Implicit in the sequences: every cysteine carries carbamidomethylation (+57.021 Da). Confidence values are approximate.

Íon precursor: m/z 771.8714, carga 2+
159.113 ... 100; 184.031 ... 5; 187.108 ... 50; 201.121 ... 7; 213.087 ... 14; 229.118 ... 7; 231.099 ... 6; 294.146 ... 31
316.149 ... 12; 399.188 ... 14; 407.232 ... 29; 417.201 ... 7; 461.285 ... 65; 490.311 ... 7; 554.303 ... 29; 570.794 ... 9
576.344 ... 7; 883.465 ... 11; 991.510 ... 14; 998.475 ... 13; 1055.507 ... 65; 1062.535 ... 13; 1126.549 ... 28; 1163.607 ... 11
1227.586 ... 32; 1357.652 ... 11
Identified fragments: a(2) at 159.113 | y(9) at 1055.507 | b(2) at 187.108 | y(11) at 1227.586 | y(2) at 294.146 | y(3) at 407.232 | y(4) at 554.303 | y(10) at 1126.549 | y(9)-CH4SO at 991.510 | int. ET-H2O at 213.087 | b(4)-H2O at 399.188 | y(8) at 998.475 | b(3) at 316.149 | y(7) at 883.465 | int. VE at 229.118 | b(4) at 417.201 | int. VE-CO at 201.121 | int. ET at 231.099
Rank 1: SVETAGDSELFLM[Oxidation]K
Est. probability: 99%
Monoisotopic mass: 1541.7283 Da
Precursor mass error: -0.1 ppm
Cleavages seen: 9 of 13
Source protein: Fascin (FSCN1, Q16658)
Species: Homo sapiens

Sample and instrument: Taxonomy: Homo sapiens. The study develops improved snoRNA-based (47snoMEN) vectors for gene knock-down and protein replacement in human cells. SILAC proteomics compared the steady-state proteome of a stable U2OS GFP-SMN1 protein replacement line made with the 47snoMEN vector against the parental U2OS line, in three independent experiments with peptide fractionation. Conditions of this sample: strain: U2OS; material: whole cell lysate; method: SILAC (light vs heavy arginine), Q Exactive Top10 DDA. Acquired with HCD fragmentation.